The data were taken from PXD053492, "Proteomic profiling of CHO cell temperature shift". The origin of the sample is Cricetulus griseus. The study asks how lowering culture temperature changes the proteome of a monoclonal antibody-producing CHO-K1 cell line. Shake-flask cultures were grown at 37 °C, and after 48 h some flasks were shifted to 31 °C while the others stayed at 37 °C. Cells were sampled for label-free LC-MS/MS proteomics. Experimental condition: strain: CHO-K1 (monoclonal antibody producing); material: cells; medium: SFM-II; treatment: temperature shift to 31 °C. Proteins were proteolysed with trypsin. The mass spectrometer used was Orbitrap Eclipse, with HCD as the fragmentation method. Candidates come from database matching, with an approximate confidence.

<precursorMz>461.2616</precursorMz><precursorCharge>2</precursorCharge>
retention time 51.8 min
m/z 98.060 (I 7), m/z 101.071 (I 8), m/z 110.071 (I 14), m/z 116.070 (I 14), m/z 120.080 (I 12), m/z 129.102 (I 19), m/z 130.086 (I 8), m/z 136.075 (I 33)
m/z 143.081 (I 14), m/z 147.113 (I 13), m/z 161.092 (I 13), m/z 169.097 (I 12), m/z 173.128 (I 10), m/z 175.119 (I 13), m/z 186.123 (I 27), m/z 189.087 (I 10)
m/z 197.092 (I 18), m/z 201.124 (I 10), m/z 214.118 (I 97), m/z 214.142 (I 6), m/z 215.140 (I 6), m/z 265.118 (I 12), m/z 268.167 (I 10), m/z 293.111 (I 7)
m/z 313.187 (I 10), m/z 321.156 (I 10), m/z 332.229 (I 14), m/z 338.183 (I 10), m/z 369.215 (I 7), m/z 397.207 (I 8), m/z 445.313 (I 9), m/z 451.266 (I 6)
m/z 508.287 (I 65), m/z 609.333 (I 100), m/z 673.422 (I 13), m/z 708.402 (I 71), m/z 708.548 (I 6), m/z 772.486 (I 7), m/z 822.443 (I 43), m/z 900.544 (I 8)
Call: VNVTGIYR
Certainty: 99%
Other candidates: -
Mods: none | Molecular formula: C41H68N12O12 | Calculated monoisotopic mass: 920.5080 Da | Mass error: +0.7 ppm | Backbone bonds with an ion: 7 of 7 | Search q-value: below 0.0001
Peak identities:
| m/z | ion |
|---|---|
| 136.075 | immonium Y |
| 173.128 | internal VT-CO |
| 175.119 | y1 |
| 186.123 | a2 |
| 197.092 | b2-NH3 |
| 201.124 | internal VT |
| 214.118 | b2 |
| 313.187 | b3 |
| 321.156 | y2-NH3 |
| 338.183 | y2 |
| 397.207 | b4-NH3 |
| 451.266 | y3 |
| 508.287 | y4 |
| 609.333 | y5 |
| 708.402 | y6 |
| 822.443 | y7 |